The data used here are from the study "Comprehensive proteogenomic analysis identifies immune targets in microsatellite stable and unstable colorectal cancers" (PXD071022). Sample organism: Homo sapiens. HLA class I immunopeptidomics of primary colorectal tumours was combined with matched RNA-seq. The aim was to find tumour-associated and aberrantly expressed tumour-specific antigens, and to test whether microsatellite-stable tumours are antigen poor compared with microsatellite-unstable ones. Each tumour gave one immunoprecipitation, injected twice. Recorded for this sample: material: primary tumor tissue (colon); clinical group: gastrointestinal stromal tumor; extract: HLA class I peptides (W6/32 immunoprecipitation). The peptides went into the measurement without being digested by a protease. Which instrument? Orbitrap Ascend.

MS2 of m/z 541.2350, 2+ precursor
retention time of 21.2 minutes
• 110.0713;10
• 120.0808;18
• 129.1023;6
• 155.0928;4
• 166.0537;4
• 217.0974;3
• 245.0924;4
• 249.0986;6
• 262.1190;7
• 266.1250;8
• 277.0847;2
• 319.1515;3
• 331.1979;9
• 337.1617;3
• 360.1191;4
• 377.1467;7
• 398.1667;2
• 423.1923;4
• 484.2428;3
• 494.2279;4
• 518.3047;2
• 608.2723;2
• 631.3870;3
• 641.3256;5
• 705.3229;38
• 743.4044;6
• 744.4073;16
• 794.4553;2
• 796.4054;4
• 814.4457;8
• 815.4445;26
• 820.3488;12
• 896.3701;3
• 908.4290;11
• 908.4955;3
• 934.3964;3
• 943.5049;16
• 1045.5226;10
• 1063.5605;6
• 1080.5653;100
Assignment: FNDPNAKEM(ox) (almost certain, 99%)
Monoisotopic mass: 1080.4546 Da
Precursor mass error: +0.8 ppm
Share of listed intensity explained: 30%
Bonds covered: 7 of 8
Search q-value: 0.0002
From protein: Zinc finger RNA-binding protein (ZFR, Q96KR1)
Position in protein: 591-599
Protein's organism: Homo sapiens
Residues whose order the peaks leave open: K7-E8
Matched peaks:
• 110.0713;10 "n/a"
• 120.0808;18 "immonium F"
• 129.1023;6 "n/a"
• 155.0928;4 "n/a"
• 166.0537;4 "y1"
• 217.0974;3 "n/a"
• 245.0924;4 "b2-NH3"
• 249.0986;6 "n/a"
• 262.1190;7 "b2"
• 266.1250;8 "n/a"
• 277.0847;2 "y2-H2O"
• 319.1515;3 "n/a"
• 331.1979;9 "n/a"
• 337.1617;3 "n/a"
• 360.1191;4 "b3-NH3"
• 377.1467;7 "b3"
• 398.1667;2 "internal-DPNA"
• 423.1923;4 "y3"
• 484.2428;3 "n/a"
• 494.2279;4 "y4"
• 518.3047;2 "n/a"
• 608.2723;2 "y5"
• 631.3870;3 "n/a"
• 641.3256;5 "y6-CH4SO"
• 705.3229;38 "y6"
• 743.4044;6 "n/a"
• 744.4073;16 "n/a"
• 794.4553;2 "n/a"
• 796.4054;4 "n/a"
• 814.4457;8 "n/a"
• 815.4445;26 "n/a"
• 820.3488;12 "y7"
• 896.3701;3 "n/a"
• 908.4290;11 "n/a"
• 908.4955;3 "n/a"
• 934.3964;3 "y8"
• 943.5049;16 "n/a"
• 1045.5226;10 "n/a"
• 1063.5605;6 "n/a"
• 1080.5653;100 "n/a"
Another precursor seems to contribute: ATNYITRNK, 2+, precursor 540.79. Ions: y4 518.3047, y5 631.3870, y6 794.4553, y7 908.4955